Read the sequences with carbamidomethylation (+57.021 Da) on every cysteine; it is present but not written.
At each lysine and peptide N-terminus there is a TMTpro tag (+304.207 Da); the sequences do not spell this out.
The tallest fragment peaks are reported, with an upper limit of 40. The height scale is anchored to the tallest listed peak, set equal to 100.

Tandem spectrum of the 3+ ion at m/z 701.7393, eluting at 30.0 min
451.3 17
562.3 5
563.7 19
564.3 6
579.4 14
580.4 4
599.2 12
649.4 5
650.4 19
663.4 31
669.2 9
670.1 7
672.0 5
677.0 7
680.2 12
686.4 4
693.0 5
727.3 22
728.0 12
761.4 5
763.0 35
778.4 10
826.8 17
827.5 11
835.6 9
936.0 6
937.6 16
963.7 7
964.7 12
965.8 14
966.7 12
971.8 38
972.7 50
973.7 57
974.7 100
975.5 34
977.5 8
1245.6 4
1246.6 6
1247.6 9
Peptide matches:
- EKMEAQQAQK, probability 99%
PTMs: only the fixed ones
Backbone bonds with an ion: 7 of 9
From protein: A-kinase anchor protein 12 (AKAP12, Q02952)
Observed mass: 2102.196 Da
Order not shown by the fragments: K2-E4
Labelled peaks: {"y1+": 451.3, "y2+": 579.4, "y3+": 650.4, "y4+": 778.4, "y6+": 977.5, "y9++": 835.6, "b4++": 563.7, "b5++": 599.2, "b6++": 663.4, "b7++": 727.3, "b8++": 763.0, "y2-NH3+": 562.3, "y4-NH3+": 761.4, "y2+ iso1": 580.4}

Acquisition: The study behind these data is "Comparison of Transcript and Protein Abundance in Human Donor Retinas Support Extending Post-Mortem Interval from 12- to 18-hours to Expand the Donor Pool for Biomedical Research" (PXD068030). The sample originates from Homo sapiens. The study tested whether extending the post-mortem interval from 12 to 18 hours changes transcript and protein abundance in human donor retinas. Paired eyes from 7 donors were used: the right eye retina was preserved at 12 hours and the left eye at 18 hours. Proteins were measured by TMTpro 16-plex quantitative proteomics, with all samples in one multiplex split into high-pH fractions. The protease here was trypsin. Tandem mass spectra were obtained on Orbitrap Eclipse by means of CID fragmentation. Fragment masses are of low resolution, good to about 0.5 m/z.